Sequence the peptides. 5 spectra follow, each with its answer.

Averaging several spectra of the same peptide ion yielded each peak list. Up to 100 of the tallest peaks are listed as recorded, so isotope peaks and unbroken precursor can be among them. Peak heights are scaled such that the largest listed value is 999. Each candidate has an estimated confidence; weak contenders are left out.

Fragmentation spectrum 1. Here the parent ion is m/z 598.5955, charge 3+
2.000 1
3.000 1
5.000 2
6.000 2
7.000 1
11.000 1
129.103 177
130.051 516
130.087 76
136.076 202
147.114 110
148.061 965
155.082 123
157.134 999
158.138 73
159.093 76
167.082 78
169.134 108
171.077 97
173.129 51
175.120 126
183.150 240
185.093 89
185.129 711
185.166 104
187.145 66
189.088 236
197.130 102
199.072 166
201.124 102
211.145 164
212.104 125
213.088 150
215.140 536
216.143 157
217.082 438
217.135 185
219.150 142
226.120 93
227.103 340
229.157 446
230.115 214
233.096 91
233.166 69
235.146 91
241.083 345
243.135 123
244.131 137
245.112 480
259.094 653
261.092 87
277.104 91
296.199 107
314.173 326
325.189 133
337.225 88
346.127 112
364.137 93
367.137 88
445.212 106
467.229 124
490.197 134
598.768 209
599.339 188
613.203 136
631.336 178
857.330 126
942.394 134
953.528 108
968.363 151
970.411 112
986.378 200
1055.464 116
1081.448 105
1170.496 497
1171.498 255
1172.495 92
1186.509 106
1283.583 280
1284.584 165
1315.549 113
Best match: ALEMIDMHGGDLFSEE
Estimated probability: 99%
Other possibilities: none in contention
Bond coverage: 9 of 15 | Residues the ladder does not order: A1-L2, I5-G10
Peak assignments:
130.051  y(1)-H2O
148.061  y(1)
157.134  a(2)
158.138  a(2) iso1
185.129  b(2)
259.094  y(2)-H2O
277.104  y(2)
314.173  b(3)
346.127  y(3)-H2O
364.137  y(3)
367.137  internal-HGGD
445.212  b(4)
1055.464  b(10)
1170.496  b(11)
1171.498  b(11) iso1
1172.495  b(11) iso2
1283.583  b(12)
1284.584  b(12) iso1

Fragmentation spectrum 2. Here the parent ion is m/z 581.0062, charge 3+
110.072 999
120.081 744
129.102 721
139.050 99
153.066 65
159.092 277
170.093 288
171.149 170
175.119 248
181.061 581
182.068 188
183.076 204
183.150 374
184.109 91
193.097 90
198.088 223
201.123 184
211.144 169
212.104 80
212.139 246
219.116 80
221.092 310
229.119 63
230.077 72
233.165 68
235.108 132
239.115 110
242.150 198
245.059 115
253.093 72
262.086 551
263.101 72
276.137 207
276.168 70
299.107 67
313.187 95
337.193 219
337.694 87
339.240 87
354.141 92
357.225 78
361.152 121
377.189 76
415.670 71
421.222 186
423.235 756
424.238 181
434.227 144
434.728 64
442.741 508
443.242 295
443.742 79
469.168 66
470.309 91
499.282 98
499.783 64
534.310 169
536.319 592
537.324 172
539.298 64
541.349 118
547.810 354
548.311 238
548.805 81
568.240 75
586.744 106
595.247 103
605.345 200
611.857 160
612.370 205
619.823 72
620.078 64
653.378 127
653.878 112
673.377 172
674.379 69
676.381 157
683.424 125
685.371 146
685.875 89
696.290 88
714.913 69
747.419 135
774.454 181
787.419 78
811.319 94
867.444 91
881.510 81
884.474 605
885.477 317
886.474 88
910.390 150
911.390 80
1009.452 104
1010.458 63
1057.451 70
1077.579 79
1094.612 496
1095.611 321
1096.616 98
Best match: AGIAPIKETLAAAIVM[+15.9949]R
Estimated probability: 90%
Other possibilities: none in contention
Bond coverage: 9 of 16 | Residues the ladder does not order: A1-I3, P5-T9, V15-M16
Peak assignments:
153.066  y(2)-NH3++
175.119  y(1)
242.150  b(3)
313.187  b(4)
357.225  y(3)-CH4SO
421.222  y(3)
470.309  y(4)-CH4SO
534.310  y(4)
541.349  y(5)-CH4SO
605.345  y(5)
676.381  y(6)
683.424  y(7)-CH4SO
714.913  y(13)++
747.419  y(7)
881.510  b(9)

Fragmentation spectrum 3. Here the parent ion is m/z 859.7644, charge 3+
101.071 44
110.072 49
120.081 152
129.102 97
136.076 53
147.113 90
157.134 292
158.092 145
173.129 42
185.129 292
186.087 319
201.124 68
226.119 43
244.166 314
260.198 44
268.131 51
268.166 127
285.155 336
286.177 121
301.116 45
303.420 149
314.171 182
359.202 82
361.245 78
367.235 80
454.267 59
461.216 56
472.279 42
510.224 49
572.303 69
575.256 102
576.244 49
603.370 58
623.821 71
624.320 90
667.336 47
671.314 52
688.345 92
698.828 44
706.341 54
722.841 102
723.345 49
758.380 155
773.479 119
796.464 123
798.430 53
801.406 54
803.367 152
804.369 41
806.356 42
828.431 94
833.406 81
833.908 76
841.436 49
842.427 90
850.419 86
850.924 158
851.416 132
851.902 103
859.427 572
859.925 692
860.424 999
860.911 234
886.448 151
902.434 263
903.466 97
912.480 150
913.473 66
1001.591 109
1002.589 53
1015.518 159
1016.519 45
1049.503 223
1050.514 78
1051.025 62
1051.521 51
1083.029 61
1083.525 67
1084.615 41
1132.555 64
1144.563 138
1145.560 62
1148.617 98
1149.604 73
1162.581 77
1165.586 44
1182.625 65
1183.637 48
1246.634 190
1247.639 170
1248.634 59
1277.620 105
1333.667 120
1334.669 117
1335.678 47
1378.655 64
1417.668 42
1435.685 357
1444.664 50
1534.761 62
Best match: ALEVADKANPDM[+15.9949]SAM[+15.9949]VEGIELTLK
Estimated probability: 99%
Other possibilities: none in contention
Bond coverage: 12 of 23 | Residues the ladder does not order: A1-L2, A5-A8, P10-A14, V16-E17, G18-I19, E20-L21
Peak assignments:
129.102  y(1)-H2O
147.113  y(1)
157.134  a(2)
185.129  b(2)
260.198  y(2)
286.177  a(3)
314.171  b(3)
361.245  y(3)
603.370  y(5)
773.479  y(7)
798.430  b(8)
801.406  y(15)-CH4SO++
833.406  y(15)++
833.908  y(15)++ iso1
912.480  b(9)
913.473  b(9) iso1
1001.591  y(9)
1002.589  y(9) iso1
1051.025  y(20)-CH4SO++
1051.521  y(20)-CH4SO++ iso1
1083.029  y(20)++
1083.525  y(20)++ iso1
1084.615  y(10)-CH4SO
1132.555  y(21)++
1148.617  y(10)
1149.604  y(10) iso1

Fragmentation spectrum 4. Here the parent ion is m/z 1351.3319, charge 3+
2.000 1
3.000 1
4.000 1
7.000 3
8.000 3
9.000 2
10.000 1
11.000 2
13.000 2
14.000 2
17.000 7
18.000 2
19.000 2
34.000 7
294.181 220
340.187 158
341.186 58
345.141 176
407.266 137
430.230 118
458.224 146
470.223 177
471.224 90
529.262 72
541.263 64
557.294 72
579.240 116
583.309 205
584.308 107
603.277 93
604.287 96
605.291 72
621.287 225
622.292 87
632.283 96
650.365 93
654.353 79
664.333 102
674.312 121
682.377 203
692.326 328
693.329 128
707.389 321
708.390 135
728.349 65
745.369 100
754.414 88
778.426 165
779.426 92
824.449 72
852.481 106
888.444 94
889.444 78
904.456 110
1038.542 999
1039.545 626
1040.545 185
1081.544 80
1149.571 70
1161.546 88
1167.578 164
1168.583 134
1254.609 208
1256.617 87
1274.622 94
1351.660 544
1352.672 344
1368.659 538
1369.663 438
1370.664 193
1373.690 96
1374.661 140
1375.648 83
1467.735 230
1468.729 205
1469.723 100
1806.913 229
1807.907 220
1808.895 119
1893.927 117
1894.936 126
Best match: AASDIYAPVSGEIVAVNDALSDSPELVNSEPYAGGWIFK
Estimated probability: 99%
Other possibilities: none in contention
Bond coverage: 20 of 38 | Residues the ladder does not order: A1-D4, P8-V9, S10-E12, A15-D22, P24-L26, P31-Y32, G35-W36, F38-K39
Peak assignments:
294.181  y(2)
340.187  internal-PEL
341.186  internal-PVSG
345.141  b(4)
407.266  y(3)
430.230  a(5)
458.224  b(5)
470.223  internal-PVSGE
471.224  internal-PVSGE iso1
583.309  internal-PVSGEI
584.308  internal-PVSGEI iso1
603.277  b(6)-H2O
621.287  b(6)
622.292  b(6) iso1
632.283  internal-PYAGGW
650.365  y(5)
664.333  a(7)
674.312  b(7)-H2O
692.326  b(7)
693.329  b(7) iso1
707.389  y(6)
708.390  y(6) iso1
778.426  y(7)
779.426  y(7) iso1
888.444  b(9)
889.444  b(9) iso1
1038.542  y(9)
1039.545  y(9) iso1
1040.545  y(9) iso2
1149.571  y(10)-H2O
1161.546  b(12)
1167.578  y(10)
1168.583  y(10) iso1
1254.609  y(11)
1256.617  b(13)-H2O
1274.622  b(13)
1368.659  y(12)
1369.663  y(12) iso1
1370.664  y(12) iso2
1373.690  b(14)
1467.735  y(13)
1468.729  y(13) iso1
1469.723  y(13) iso2
1806.913  y(16)
1807.907  y(16) iso1
1808.895  y(16) iso2
1893.927  y(17)
1894.936  y(17) iso1

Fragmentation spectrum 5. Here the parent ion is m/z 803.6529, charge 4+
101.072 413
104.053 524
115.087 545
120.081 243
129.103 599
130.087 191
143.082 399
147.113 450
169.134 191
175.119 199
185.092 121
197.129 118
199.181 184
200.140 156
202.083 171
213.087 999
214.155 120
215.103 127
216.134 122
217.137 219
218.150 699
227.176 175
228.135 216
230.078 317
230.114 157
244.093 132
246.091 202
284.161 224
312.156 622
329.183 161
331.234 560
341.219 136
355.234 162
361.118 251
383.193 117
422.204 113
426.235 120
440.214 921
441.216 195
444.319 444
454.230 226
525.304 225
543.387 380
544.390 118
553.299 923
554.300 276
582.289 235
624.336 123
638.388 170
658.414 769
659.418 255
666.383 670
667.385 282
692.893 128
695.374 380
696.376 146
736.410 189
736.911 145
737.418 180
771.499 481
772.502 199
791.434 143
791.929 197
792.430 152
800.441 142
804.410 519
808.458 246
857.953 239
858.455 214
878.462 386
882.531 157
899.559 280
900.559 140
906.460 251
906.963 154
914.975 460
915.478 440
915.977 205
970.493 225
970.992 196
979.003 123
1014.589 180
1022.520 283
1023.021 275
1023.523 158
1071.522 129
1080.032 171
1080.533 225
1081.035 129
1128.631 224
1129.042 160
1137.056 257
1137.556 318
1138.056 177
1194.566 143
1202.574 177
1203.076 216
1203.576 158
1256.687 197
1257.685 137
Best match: AAPDVQLLMNDSQNDQSKQNDQIDVLLAK
Estimated probability: 99%
Other possibilities: none in contention
Bond coverage: 25 of 28 | Residues the ladder does not order: P3-V5
Peak assignments:
101.072  imm. Q
104.053  imm. M
115.087  a(2)
129.103  y(1)-H2O
130.087  y(1)-NH3
143.082  b(2)
147.113  y(1)
185.092  internal-PD-CO
199.181  internal-LL-CO
200.140  y(2)-H2O
202.083  internal-ND-CO
213.087  internal-PD
215.103  internal-DV
216.134  internal-SK
218.150  y(2)
227.176  internal-LL
228.135  internal-VQ
230.078  internal-ND
244.093  internal-DQ
246.091  internal-MN
312.156  internal-PDV
331.234  y(3)
341.219  internal-VQL
355.234  internal-QLL
361.118  internal-MND
383.193  internal-APDV
426.235  a(5)
440.214  internal-PDVQ
441.216  internal-PDVQ iso1
444.319  y(4)
454.230  b(5)
543.387  y(5)
544.390  y(5) iso1
553.299  internal-PDVQL
554.300  a(6)
582.289  b(6)
658.414  y(6)
659.418  y(6) iso1
666.383  internal-PDVQLL
667.385  a(7)
692.893  y(12)++
695.374  b(7)
696.376  b(7) iso1
736.410  y(13)++
736.911  y(13)++ iso1
737.418  y(13)++ iso2
771.499  y(7)
772.502  y(7) iso1
791.434  b(8)-NH3
791.929  y(14)-NH3++
792.430  y(14)-NH3++ iso1
800.441  y(14)++
808.458  b(8)
857.953  y(15)++
858.455  y(15)++ iso1
882.531  y(8)-NH3
899.559  y(8)
900.559  y(8) iso1
906.460  y(16)-NH3++
906.963  y(16)-NH3++ iso1
914.975  y(16)++
915.478  y(16)++ iso1
915.977  y(16)++ iso2
970.493  y(17)-NH3++
970.992  y(17)-NH3++ iso1
979.003  y(17)++
1014.589  y(9)
1022.520  y(18)++
1023.021  y(18)++ iso1
1023.523  y(18)++ iso2
1071.522  y(19)-NH3++
1080.032  y(19)++
1080.533  y(19)++ iso1
1081.035  y(19)++ iso2
1128.631  y(10)
1137.056  y(20)++
1137.556  y(20)++ iso1
1138.056  y(20)++ iso2
1202.574  y(21)++
1203.076  y(21)++ iso1
1203.576  y(21)++ iso2
1256.687  y(11)
1257.685  y(11) iso1

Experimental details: The sample derives from Escherichia coli. Tandem mass spectra were obtained by HCD.